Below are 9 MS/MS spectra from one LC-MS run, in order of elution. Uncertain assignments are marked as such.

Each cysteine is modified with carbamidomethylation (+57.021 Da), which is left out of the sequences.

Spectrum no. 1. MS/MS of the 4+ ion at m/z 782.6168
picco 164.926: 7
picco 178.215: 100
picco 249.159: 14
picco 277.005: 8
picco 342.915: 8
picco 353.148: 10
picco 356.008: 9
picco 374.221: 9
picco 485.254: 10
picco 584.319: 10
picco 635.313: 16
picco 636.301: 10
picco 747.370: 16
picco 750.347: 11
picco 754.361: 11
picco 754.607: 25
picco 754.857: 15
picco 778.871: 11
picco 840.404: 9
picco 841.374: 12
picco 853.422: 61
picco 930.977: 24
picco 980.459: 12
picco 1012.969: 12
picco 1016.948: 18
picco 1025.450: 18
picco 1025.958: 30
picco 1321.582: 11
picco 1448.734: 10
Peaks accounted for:
y5	635.313
y7 +AF	853.422
y16 2+	1012.969
b4	485.254
b5 +V	584.319
b6 +Y	747.370
b18 2+	1016.948
a2	249.159
Putative IDs:
  LYAHVYGNGQSEKPDEN[+0.9840]EK[+114.0429]AFQCLSK	possible, 45%
  LYAHVYGN[+0.9840]GQSEKPDENEK[+114.0429]AFQCLSK	unlikely, 35%

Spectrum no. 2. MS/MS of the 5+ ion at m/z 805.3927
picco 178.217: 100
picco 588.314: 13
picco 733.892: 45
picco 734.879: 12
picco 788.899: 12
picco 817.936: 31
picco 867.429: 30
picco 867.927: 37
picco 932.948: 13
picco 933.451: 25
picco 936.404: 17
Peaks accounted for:
y5	588.314
y13 2+	733.892
y15 2+ +PA	817.936
b16 2+	867.429
b17 2+ +M	932.948
b16 2+ isotope	867.927
b17 2+ isotope	933.451
Putative IDs:
  SRPEAVSHPLNTVTEDMYTN[+0.9840]GSPAPGSPAQVK[+114.0429]GQEVR as its M+1 isotope	possible, 55%

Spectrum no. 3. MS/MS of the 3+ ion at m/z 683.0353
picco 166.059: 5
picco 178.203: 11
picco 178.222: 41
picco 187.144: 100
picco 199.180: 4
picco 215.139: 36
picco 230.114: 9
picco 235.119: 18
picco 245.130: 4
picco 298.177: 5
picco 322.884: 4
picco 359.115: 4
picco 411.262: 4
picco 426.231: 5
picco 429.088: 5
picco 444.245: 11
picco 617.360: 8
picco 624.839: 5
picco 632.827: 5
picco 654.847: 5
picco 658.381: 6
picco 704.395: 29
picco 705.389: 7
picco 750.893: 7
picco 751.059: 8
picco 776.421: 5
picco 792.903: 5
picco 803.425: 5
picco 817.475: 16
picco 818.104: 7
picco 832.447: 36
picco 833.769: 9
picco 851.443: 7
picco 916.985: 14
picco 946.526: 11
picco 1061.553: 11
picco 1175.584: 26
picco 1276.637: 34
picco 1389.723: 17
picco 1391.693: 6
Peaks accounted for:
y4	617.360
y5 +S	704.395
y6 +L	817.475
y7 +E	946.526
y8 +D	1061.553
y9 +N	1175.584
y10 +T	1276.637
y11 +L	1389.723
y15 2+	916.985
b2 +TI	215.139
b6	658.381
y12-NH3 2+	750.893
y14-H2O 2+	851.443
b4-H2O	411.262
a2	187.144
internal TQ	230.114
internal LTTQ	444.245
Putative IDs:
  TILTTQLTNDELSEK[+114.0429]VK	probable, 95%

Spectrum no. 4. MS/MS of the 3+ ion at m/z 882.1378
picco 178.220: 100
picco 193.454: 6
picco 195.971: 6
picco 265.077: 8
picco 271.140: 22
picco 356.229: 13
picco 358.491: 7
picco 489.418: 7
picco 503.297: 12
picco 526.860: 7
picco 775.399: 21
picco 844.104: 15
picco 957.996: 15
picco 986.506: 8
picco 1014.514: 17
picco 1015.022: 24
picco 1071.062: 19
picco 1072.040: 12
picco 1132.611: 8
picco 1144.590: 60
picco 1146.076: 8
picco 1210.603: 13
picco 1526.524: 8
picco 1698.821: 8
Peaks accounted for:
y19 2+	1014.514
y20 2+ +L	1071.062
y21 2+ +F	1144.590
y22 3+ +K[+114.0429]	844.104
b2 +LK[+114.0429]	356.229
b3 +F	503.297
y19 2+ isotope	1015.022
Putative IDs:
  LK[+114.0429]FLNDTEELAVARPEDTVGALK as its M+1 isotope	possible, 60%

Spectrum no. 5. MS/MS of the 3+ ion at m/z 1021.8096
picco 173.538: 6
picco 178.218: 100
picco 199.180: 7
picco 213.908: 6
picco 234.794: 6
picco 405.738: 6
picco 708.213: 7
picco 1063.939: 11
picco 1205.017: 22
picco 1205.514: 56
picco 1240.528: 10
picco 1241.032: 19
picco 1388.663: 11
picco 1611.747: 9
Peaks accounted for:
y12	1388.663
y18 2+	1063.939
y21 2+ +PGQ	1205.017
y22 2+ +A	1240.528
a2	199.180
y21 2+ isotope	1205.514
y22 2+ isotope	1241.032
Putative IDs:
  LLLGWAPGQPFSSCCPDTGK[+114.0429]TQDEGAR as its M+1 isotope	possible, 60%

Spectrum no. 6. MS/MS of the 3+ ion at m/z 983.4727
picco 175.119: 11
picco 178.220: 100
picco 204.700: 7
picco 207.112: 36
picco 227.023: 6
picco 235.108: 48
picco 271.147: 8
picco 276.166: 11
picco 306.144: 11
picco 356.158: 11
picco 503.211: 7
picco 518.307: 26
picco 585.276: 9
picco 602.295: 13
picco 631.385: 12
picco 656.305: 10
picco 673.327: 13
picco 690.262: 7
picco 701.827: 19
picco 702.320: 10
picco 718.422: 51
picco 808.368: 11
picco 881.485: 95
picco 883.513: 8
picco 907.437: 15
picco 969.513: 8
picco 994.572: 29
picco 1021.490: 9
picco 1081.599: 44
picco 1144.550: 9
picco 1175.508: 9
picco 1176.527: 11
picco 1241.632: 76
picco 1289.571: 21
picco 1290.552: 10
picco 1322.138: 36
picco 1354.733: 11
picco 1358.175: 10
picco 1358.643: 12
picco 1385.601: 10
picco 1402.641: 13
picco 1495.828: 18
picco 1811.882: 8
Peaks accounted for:
y1 +R	175.119
y2 +T	276.166
y3 +K[+114.0429]	518.307
y4 +L	631.385
y5 +S	718.422
y6 +Y	881.485
y7 +I	994.572
y8 +S	1081.599
y9 +C	1241.632
y10 +I	1354.733
y17 2+	1021.490
y19 2+ +FV	1144.550
y23 2+	1322.138
b2 +AY	235.108
b3 +A	306.144
b8	808.368
b9 +V	907.437
a2	207.112
internal PSGN	356.158
internal PSGNFV	602.295
Putative IDs:
  AYAPSGNFVACGGLDNICSIYSLK[+114.0429]TR	confident, 99%

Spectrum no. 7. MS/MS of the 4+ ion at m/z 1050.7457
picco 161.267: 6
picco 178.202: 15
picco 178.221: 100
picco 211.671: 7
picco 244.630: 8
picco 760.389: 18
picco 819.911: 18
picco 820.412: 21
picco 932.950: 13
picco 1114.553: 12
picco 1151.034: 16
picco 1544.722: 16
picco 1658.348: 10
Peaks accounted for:
y14 2+	819.911
y16 2+ +PE	932.950
b5	760.389
b8 +PWA	1114.553
y14 2+ isotope	820.412
Putative IDs:
  K[+114.0429]CMLLPWAPTDMLDLSSCTPEPPAEHYQAILEENK as its M+1 isotope	possible, 60%

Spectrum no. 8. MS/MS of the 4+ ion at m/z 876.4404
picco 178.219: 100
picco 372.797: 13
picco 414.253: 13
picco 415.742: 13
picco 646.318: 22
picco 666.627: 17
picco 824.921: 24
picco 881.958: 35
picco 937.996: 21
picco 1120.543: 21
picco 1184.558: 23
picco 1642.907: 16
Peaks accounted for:
y5	646.318
y9	1184.558
b14 2+	824.921
b16 2+ +LL	937.996
y9-CH4SO	1120.543
Putative IDs:
  NHELSGLNK[+114.0429]EELAVLLLQSDPFFM[+15.9949]PEICK as its M+1 isotope	possible, 60%

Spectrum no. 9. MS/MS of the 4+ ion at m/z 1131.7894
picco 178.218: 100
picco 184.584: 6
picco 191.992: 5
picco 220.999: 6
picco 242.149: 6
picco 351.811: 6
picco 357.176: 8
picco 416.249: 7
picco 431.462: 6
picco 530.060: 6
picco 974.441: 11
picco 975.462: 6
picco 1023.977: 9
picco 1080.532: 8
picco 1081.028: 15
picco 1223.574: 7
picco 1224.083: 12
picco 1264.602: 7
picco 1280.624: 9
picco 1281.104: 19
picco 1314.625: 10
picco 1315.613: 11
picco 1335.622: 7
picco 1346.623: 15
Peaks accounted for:
y4	416.249
y12	1314.625
y17 2+	974.441
y18 2+ +V	1023.977
y19 2+ +I	1080.532
y23 2+	1280.624
b2 +IQ	242.149
b3 +D	357.176
y19 2+ isotope	1081.028
Putative IDs:
  IQDYDVSLDK[+114.0429]ALDELMDGDIIVFQKDDPENDNSELPTAK as its M+1 isotope	possible, 40%
  IQDYDVSLDK[+114.0429]ALDELMDGDIIVFQKDDPENDN[+0.9840]SELPTAK	unlikely, 15%

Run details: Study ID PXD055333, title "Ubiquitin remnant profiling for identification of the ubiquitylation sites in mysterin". Organism: Homo sapiens. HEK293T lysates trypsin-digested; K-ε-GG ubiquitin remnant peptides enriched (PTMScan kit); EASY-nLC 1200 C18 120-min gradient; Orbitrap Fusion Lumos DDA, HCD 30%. Recorded for this sample: strain: HEK293T; material: cells; genotype: mysterin RING finger mutant (H4014N) overexpression; extract: K-ε-GG ubiquitin remnant peptide enrichment. Digest: trypsin. Tandem mass spectra were obtained on Orbitrap Fusion Lumos by means of HCD fragmentation.